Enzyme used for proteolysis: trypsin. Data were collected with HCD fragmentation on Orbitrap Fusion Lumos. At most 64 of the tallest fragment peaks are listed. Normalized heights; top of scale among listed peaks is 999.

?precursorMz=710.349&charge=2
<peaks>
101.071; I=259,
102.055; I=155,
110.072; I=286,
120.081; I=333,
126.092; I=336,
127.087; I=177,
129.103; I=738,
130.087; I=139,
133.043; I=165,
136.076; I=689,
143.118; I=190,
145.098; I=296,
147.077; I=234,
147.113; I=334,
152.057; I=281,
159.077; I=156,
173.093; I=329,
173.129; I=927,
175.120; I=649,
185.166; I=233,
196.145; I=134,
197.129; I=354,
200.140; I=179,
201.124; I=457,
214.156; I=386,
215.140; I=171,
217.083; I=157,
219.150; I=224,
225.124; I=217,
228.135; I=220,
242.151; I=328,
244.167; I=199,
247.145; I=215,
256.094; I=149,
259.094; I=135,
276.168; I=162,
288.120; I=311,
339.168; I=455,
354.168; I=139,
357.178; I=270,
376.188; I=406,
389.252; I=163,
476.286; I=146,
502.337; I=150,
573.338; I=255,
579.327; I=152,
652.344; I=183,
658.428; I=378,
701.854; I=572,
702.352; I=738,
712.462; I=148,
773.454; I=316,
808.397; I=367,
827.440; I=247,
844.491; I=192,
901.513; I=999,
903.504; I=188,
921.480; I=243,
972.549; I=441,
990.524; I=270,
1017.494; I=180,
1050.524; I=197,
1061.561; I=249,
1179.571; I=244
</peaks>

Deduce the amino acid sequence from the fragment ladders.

Neutral mass 1418.683 Da (precursor m/z 710.349, 2+).

The y ladder begins at 19.018 (water plus a proton) and is read from the C-terminus:
y1 175.120: +156.102 = R
y2 276.168: +101.048 = T
y3 389.252: +113.084 = L/I
y4 502.337: +113.085 = L/I
y? 658.428: +156.091 = possibly R, or G + V (order not shown)
y? 773.454: +115.026 = D
y? 844.491: +71.037 = A
y? 901.513: +57.022 = G
y? 972.549: +71.036 = A
How far from the last y ion to MH+? 447.14 = a gap that this step does not resolve

b ions, from the N-terminus, starting at a proton (1.007):
b2 173.093: +172.086 = possibly A + T (order not shown)
b3 288.120: +115.027 = D

From b 288.120, y 972.549 and the neutral mass: 160.03 = C(+57.02)

That gives [172.086]DC(cam)AGAD[156.091]LLTR; these steps do not settle the rest. L = Leu or Ile.

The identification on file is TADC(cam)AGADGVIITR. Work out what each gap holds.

172.086 Da is TA, whose residues add up to 172.085.
156.091 Da is GV, whose residues add up to 156.090.
Peptide mass: 1418.682 Da (calculated).

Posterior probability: 99%
Ions assigned:
  133.043 imm(C(cam))
  145.098 a2
  173.093 b2
  175.120 y1
  276.168 y2
  288.120 b3
  389.252 y3
  502.337 y4
  658.428 y6
  773.454 y7
  844.491 y8
  901.513 y9
  972.549 y10